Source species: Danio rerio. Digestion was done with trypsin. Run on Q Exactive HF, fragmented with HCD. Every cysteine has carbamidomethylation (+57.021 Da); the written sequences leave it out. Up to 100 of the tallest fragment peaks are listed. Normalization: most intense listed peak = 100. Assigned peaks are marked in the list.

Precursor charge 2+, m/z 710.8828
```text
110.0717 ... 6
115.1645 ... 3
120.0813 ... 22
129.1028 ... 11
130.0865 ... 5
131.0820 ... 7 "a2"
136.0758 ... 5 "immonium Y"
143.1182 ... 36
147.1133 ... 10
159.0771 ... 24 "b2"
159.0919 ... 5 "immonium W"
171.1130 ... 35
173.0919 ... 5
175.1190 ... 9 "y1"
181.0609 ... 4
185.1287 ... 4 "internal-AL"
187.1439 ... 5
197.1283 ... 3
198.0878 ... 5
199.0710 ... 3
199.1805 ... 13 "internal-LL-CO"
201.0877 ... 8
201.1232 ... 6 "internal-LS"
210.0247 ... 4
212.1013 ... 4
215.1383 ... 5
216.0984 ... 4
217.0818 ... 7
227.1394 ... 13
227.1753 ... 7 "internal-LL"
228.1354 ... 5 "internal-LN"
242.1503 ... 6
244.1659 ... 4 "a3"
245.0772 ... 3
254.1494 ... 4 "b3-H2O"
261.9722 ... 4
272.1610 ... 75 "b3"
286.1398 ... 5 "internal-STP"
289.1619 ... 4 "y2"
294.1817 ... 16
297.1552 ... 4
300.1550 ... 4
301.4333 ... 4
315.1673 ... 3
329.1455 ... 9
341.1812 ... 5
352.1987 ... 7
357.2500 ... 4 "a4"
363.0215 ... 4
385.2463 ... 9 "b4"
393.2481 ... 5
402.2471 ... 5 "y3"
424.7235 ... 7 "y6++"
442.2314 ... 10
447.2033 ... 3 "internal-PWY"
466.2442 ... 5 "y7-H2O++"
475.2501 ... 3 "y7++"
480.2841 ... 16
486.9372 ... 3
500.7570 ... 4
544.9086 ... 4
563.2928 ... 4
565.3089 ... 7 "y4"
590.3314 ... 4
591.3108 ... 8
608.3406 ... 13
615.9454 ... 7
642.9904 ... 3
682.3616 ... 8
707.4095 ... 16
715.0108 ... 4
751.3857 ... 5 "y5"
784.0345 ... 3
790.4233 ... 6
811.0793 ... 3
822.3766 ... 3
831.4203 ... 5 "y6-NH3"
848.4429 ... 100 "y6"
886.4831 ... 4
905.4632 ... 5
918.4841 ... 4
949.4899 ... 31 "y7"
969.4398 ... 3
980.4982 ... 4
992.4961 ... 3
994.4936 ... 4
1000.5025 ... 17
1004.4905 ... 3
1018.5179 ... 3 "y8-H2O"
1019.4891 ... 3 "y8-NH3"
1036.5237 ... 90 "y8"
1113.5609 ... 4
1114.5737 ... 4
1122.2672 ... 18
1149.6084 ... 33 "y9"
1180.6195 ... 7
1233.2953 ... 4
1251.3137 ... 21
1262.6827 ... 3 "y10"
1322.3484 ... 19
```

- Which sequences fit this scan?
  SALLSTPWYLNR (confidence 99%)

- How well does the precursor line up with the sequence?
  theoretical_mz=710.8828; error=0.0 ppm.

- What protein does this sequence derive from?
  Beta-hexosaminidase (hexb, A0A8M2BJ34), residues 426 to 437.

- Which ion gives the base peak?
  m/z 848.4429 is y6: the last 6 residues (PWYLNR), charge 1+.

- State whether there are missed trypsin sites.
  No site was missed.